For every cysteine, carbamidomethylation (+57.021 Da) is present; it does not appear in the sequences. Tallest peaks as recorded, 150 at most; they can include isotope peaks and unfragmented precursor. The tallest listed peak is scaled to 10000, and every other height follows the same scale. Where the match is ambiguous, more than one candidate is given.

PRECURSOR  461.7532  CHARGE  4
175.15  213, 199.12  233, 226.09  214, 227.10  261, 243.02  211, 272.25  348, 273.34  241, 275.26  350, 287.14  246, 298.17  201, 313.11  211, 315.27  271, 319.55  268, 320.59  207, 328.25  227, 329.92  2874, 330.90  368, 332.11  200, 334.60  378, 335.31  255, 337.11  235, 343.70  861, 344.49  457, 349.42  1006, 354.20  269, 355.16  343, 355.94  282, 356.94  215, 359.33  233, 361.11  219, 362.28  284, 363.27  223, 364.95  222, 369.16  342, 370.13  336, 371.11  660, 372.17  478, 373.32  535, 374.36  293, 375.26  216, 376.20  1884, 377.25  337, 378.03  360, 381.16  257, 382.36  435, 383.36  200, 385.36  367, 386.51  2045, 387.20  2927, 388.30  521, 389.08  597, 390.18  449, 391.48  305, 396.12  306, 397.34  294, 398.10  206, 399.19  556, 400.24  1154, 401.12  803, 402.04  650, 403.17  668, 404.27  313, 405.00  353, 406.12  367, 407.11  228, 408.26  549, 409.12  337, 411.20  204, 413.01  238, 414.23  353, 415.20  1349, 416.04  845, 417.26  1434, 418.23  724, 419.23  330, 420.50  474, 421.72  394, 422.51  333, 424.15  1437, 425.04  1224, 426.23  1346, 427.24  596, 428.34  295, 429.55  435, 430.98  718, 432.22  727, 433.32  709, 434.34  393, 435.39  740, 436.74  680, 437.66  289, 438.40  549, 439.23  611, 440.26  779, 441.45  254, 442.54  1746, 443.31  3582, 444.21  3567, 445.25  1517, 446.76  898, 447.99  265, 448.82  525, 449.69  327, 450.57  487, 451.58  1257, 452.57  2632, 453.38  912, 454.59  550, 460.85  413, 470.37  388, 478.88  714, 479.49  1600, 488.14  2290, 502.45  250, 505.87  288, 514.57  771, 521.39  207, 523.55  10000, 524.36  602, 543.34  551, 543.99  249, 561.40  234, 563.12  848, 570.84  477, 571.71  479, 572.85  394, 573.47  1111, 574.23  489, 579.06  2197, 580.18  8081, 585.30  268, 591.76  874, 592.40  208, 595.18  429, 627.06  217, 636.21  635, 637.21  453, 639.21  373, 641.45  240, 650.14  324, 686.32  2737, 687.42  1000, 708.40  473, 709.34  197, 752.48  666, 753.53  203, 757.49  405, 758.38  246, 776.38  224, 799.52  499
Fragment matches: 349.42 y9^3+, 443.31 b8^2+, 523.55 y9^2+, 543.34 b5, 686.32 b12^2+
Top hit: QLTVTQQSQEEVARVK
Match probability: 95%
Modified residues: none; Calculated monoisotopic mass: 1842.9799 Da; Mass error: +2.0 ppm; Intensity explained: 16%; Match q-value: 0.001; Taxon: Mus musculus; Order not shown by the fragments: Q1-T5, Q9-V12, A13-K16

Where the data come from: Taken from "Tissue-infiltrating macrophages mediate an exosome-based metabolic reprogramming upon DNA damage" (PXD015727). Species sampled: Mus musculus. Sample details: run type: fraction series; material: bone marrow-derived macrophage conditioned medium; medium: serum-free medium; time: 24 hours culture; extract: SDS-PAGE gel slices, in-gel trypsin digest. Proteins were proteolysed with trypsin. The instrument used was LTQ Orbitrap. Expect fragment mass errors of up to 0.5 m/z.